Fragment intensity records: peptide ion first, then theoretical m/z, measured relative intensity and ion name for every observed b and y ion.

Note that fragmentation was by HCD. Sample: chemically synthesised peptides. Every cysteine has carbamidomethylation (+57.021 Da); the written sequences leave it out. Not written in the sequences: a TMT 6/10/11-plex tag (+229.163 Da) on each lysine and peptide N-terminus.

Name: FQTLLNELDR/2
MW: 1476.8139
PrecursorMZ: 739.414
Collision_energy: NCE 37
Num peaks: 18
175.119 999 y1
290.146 60 y2
377.239 300 b1
403.230 230 y3
505.297 270 b2
532.273 60 y4
606.345 360 b3
646.315 90 y5
719.429 480 b4
759.400 100 y6
832.513 310 b5
872.484 120 y7
946.556 200 b6
973.531 200 y8
1075.599 250 b7
1101.590 260 y9
1188.683 40 b8
1303.710 270 b9

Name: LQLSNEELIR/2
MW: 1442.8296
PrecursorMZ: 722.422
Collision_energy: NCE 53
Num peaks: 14
175.119 999 y1
288.203 130 y2
343.254 649 b1
401.287 150 y3
471.313 669 b2
530.330 70 y4
584.397 170 b3
659.372 10 y5
671.429 120 b4
773.415 10 y6
785.472 120 b5
860.447 10 y7
914.514 70 b6
1043.557 20 b7

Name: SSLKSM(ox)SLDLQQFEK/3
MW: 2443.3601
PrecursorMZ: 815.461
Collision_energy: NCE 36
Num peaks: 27
317.202 171 b1
376.276 975 y1
404.234 146 b2
437.792 219 b4++
481.308 171 b5++
505.318 682 y2
517.318 146 b3
554.825 97 b6++
598.341 122 b7++
652.387 999 y3
654.883 122 b8++
712.397 779 b9++
768.939 195 b10++
780.445 779 y4
832.968 219 b11++
896.998 122 b12++
908.504 463 y5
961.608 73 b5
970.532 49 b13++
1021.588 731 y6
1035.053 49 b14++
1064.590 24 y14++
1136.615 390 y7
1195.676 24 b7
1249.699 146 y8
1336.731 146 y9
1423.787 49 b9

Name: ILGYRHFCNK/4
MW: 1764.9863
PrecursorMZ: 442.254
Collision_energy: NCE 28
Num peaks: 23
245.663 10 y2++
323.866 90 b6+++
325.678 170 y3++
343.254 200 b1
372.889 40 b7+++
376.276 450 y1
399.212 130 y4++
416.766 290 b5++
418.552 10 y7+++
426.232 230 b8+++
456.338 20 b2
464.247 130 b9+++
467.742 30 y5++
485.295 999 b6++
490.319 709 y2
513.360 60 b3
545.793 40 y6++
558.829 360 b7++
638.845 70 b8++
650.349 150 y3
655.835 90 y8++
712.377 30 y9++
832.524 30 b5

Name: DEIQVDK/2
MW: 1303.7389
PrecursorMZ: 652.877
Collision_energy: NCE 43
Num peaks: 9
345.197 999 b1
376.276 230 y1
474.240 270 b2
587.324 90 b3
715.382 20 b4
718.430 100 y4
831.514 60 y5
929.478 40 b6
960.556 170 y6

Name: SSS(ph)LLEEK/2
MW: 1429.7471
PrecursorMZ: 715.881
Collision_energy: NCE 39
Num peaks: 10
317.202 559 b1
374.226 40 y4++
376.276 999 y1
404.234 290 b2
505.318 559 y2
634.361 450 y3
747.445 310 y4
797.401 30 b5
860.529 210 y5
926.443 40 b6

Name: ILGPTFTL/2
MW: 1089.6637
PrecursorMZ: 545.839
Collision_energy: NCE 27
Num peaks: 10
132.102 140 y1
233.150 909 y2
343.254 90 b1
380.218 50 y3
456.338 140 b2
513.360 220 b3
578.318 30 y5
711.460 909 b5
858.529 999 b6
959.576 160 b7

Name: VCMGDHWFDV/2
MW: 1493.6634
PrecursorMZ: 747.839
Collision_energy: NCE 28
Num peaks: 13
329.239 20 b1
380.182 30 y3
465.212 869 b6++
558.252 969 b7++
566.261 60 y4
631.786 609 b8++
677.331 20 b4
689.299 999 b9++
703.320 50 y5
792.358 250 b5
929.417 490 b6
1115.496 30 b7
1166.439 20 y9

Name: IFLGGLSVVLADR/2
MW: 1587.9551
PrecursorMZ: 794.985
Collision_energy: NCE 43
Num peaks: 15
175.119 999 y1
343.254 759 b1
361.183 150 y3
490.323 390 b2
573.336 160 y5
603.407 220 b3
660.428 160 b4
717.450 500 b5
830.534 180 b6
917.566 420 b7
929.541 210 y9
986.563 270 y10
1016.634 160 b8
1115.703 110 b9
1246.715 290 y12

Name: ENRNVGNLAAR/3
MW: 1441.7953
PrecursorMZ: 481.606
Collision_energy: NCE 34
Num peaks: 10
175.119 999 y1
315.182 500 b3++
359.213 500 b1
372.204 250 b4++
507.270 749 b7++
542.802 749 y10++
563.812 749 b8++
599.331 999 b9++
601.342 500 y6
634.849 500 b10++

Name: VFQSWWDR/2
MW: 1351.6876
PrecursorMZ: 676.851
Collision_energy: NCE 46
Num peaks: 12
175.119 999 y1
290.146 80 y2
329.239 500 b1
476.225 70 y3
476.307 330 b2
604.366 410 b3
662.305 50 y4
691.398 240 b4
749.337 50 y5
877.395 20 y6
1024.464 40 y7
1178.583 10 b7

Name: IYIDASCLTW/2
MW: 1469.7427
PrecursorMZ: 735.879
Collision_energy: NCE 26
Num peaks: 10
205.097 230 y1
306.145 579 y2
343.254 100 b1
619.402 110 b3
734.429 390 b4
805.466 350 b5
892.498 500 b6
1052.528 999 b7
1165.612 849 b8
1266.660 350 b9

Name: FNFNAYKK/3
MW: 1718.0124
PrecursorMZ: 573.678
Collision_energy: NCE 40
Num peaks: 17
367.270 110 y2++
376.276 999 y1
377.239 519 b1
448.802 130 y3++
484.321 270 y4++
491.282 689 b2
541.342 200 y5++
614.876 310 y6++
638.350 350 b3
671.898 509 y7++
733.534 190 y2
752.393 619 b4
823.430 390 b5
896.597 170 y3
967.634 170 y4
986.493 240 b6
1081.677 90 y5

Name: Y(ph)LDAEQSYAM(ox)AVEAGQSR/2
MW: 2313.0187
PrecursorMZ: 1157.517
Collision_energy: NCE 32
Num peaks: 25
175.119 280 y1
262.151 70 y2
390.210 80 y3
447.231 200 y4
473.200 390 b1
518.268 519 y5
586.284 170 b2
647.311 270 y6
701.311 999 b3
746.379 180 y7
772.348 250 b4
817.416 230 y8
901.391 400 b5
964.452 80 y9
1029.449 270 b6
1035.489 120 y10
1279.545 110 b8
1285.584 60 y12
1350.582 170 b9
1413.643 50 y13
1497.617 60 b10
1542.685 70 y14
1613.722 150 y15
1667.723 50 b12
1728.749 70 y16